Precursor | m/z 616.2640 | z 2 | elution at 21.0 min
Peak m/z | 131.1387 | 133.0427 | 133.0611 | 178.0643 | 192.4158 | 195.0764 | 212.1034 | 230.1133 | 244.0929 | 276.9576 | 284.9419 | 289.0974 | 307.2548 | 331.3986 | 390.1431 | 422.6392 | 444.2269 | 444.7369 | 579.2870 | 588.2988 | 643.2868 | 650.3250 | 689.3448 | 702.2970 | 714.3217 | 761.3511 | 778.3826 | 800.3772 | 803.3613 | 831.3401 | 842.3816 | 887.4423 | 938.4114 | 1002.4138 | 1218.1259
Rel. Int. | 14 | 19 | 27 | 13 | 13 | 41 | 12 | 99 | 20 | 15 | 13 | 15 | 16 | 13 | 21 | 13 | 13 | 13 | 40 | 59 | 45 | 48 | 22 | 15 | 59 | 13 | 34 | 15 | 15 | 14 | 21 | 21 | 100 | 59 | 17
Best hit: TQC[Carbamidomethyl]QAGTYM[Oxidation]R (highly likely, 90%)
Mods: carbamidomethylation on C3 and oxidation on M9
Intensity explained: 57%
Source protein: Centromere/microtubule binding protein cbf5, putative (EHI_115300, C4M8E1)
Protein positions: 186-195
Observed mass: 1230.513 Da
Residues the ladder does not order: T1-Q2, G6-R10
Peaks accounted for: C(cam) immonium at 133.0427, b2-H2O at 212.1034, b2 at 230.1133, b3 at 390.1431, y5-CH4SO at 579.2870, y5 at 643.2868, y6-CH4SO at 650.3250, y6 at 714.3217, y7-CH4SO at 778.3826, y7 at 842.3816, y8-CH4SO at 938.4114, y8 at 1002.4138

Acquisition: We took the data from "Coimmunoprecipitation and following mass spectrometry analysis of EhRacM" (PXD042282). This one is from Entamoeba histolytica HM-1:IMSS. Conditions of this sample: strain: HM-1:IMSS; material: trophozoites; genotype: HA-EhRacM overexpression; treatment: DSP crosslinking; medium: BIS medium; extract: anti-HA co-immunoprecipitation eluate. Peptides were produced with trypsin as the protease. Spectrometer: Orbitrap Fusion Lumos.